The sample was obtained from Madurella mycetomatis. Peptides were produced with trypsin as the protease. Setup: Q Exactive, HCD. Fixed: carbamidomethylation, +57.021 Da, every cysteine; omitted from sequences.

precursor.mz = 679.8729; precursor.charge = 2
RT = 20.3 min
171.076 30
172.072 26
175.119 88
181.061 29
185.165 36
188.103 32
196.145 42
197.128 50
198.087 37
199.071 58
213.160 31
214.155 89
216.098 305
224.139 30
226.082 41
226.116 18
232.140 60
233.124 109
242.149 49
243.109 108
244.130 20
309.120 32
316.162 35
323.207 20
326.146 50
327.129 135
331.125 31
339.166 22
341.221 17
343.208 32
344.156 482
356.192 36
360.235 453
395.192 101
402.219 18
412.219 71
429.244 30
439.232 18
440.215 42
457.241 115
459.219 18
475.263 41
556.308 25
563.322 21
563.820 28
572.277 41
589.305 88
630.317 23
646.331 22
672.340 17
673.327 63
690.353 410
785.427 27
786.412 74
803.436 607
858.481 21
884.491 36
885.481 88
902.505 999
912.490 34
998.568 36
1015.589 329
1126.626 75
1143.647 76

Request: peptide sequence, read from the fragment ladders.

Precursor m/z 679.8729, charge 2+, neutral mass 1357.731 Da.

Reading the y ions from the C-terminus, with water plus a proton (19.018) as the start:
y1 175.119: +156.101 = R
y2 232.140: +57.021 = G
y3 360.235: +128.095 = K
y4 475.263: +115.028 = D
y5 589.305: +114.042 = N
y6 690.353: +101.048 = T
y7 803.436: +113.083 = L/I
y8 902.505: +99.069 = V
y9 1015.589: +113.084 = L/I
y10 1143.647: +128.058 = Q
From the last y ion to the intact peptide (MH+): 215.09 = a gap (could be N + T, or Q + S, in either order)

The b-ion series, read from the N-terminus, with a start of 1.007 (one proton):
b2 216.098: +215.091 = a gap (could be N + T, or Q + S, in either order)
b3 344.156: +128.058 = Q
b4 457.241: +113.085 = L/I
b5 556.308: +99.067 = V
b? 884.491: +328.183 = a gap that this step does not resolve

From these steps alone: {215.091}QLVLTNDKGR. Leu and Ile weigh the same, so both are written L.

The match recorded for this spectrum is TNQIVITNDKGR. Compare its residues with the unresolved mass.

- TN: calculated 215.091, observed 215.091
Total: 1357.731 Da calculated, 1357.731 Da from the precursor.

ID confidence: near certain, 99%
Assignments: 175.119 y1+; 232.140 y2+; 360.235 y3+; 475.263 y4+; 589.305 y5+; 690.353 y6+; 803.436 y7+; 402.219 y7++; 902.505 y8+; 1015.589 y9+; 1143.647 y10+; 216.098 b2+; 344.156 b3+; 457.241 b4+; 556.308 b5+; 884.491 b8+; 343.208 y3-NH3+; 572.277 y5-NH3+; 672.340 y6-H2O+; 673.327 y6-NH3+; 785.427 y7-H2O+; 786.412 y7-NH3+; 885.481 y8-NH3+; 998.568 y9-NH3+; 1126.626 y10-NH3+; 563.322 y10-H2O++; 198.087 b2-H2O+; 199.071 b2-NH3+; 326.146 b3-H2O+; 327.129 b3-NH3+; 439.232 b4-H2O+; 440.215 b4-NH3+; 188.103 a2+; 316.162 a3+; 429.244 a4+; 185.165 int. IV-CO; 213.160 int. IV; 214.155 int. QI-CO; 242.149 int. QI; 243.109 int. NQ; 244.130 int. DK; 331.125 int. TND; 341.221 int. QIV; 356.192 int. NQI; 459.219 int. TNDK; 563.820 y10-H2O++ 13C